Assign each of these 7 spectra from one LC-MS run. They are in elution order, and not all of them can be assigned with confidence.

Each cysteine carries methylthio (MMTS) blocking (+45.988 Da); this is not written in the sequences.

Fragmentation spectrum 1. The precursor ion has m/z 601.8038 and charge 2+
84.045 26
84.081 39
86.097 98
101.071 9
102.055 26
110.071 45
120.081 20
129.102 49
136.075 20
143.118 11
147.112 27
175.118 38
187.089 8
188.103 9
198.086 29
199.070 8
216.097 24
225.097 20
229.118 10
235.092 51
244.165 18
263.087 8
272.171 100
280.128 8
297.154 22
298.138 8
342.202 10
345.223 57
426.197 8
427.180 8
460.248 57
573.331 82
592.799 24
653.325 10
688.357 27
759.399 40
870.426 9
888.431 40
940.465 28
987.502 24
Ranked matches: unassigned

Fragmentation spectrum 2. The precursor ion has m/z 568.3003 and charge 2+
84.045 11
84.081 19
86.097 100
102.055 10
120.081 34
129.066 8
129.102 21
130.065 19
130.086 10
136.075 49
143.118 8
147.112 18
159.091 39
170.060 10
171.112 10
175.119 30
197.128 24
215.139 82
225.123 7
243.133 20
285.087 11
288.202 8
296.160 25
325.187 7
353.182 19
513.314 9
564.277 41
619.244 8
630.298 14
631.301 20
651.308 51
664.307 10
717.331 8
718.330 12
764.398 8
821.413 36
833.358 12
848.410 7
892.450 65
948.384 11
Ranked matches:
1. YNEGEIAIVK	30%
Marked peaks:
y1	147.112
y1-H2O	129.102
y1-NH3	130.086
Imm-E-H2O	84.045
Imm-K-NH3	84.081
Imm-L/I	86.097
Imm-E	102.055
Imm-Y	136.075

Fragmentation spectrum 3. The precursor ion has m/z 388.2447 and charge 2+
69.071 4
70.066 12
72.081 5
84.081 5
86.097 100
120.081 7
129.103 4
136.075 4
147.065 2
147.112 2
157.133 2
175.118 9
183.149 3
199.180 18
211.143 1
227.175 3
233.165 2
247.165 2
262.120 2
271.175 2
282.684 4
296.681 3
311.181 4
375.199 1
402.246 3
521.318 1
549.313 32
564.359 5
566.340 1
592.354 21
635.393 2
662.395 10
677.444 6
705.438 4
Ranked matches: unknown

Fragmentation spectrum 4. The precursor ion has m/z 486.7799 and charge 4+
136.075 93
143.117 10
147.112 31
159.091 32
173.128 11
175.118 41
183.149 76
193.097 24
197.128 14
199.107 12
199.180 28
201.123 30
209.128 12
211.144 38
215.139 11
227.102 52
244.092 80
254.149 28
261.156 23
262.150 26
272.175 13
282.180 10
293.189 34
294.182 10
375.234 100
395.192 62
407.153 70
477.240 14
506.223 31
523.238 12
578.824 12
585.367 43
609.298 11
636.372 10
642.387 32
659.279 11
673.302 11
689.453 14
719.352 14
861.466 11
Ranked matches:
1. YKDIKPEPLAFGPILSR	90%
Marked peaks:
y1	175.118
y2	262.150
y3	375.234
y5	585.367
y5(2+)	293.189
y6	642.387
int(PLA)	282.180
Imm-Y	136.075

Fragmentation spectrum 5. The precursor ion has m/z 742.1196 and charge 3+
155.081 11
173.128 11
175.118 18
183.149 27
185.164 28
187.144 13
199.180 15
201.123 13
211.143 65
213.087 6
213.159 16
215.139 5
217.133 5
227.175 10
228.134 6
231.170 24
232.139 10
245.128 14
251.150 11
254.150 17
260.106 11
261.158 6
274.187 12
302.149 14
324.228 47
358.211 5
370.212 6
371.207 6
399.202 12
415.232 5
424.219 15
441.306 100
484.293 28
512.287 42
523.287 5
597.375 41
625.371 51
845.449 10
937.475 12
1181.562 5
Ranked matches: no confident match

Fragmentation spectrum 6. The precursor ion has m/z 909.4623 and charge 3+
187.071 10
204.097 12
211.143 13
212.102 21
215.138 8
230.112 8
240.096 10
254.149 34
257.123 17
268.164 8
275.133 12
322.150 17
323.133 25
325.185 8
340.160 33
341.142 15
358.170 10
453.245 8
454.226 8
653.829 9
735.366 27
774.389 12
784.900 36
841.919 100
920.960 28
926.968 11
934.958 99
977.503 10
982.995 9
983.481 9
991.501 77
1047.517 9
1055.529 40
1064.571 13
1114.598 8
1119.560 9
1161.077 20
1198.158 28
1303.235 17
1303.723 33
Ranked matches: no peptide assigned

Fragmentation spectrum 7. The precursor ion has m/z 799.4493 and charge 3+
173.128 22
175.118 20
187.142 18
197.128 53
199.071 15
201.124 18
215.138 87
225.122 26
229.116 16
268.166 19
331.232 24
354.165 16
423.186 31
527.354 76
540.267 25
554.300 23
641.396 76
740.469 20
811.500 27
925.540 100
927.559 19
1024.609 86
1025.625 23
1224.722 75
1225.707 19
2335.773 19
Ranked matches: no peptide assigned

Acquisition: organism=Saccharomyces cerevisiae. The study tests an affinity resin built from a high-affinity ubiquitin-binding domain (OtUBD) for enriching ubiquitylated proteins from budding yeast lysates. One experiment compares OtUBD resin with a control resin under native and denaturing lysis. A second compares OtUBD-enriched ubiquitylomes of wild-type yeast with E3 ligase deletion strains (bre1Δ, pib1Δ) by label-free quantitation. Conditions of this sample: material: whole cell lysate, affinity pulldown eluate; medium: YPD; time: mid-exponential phase. Protein cleavage by trypsin. Measured on Q Exactive.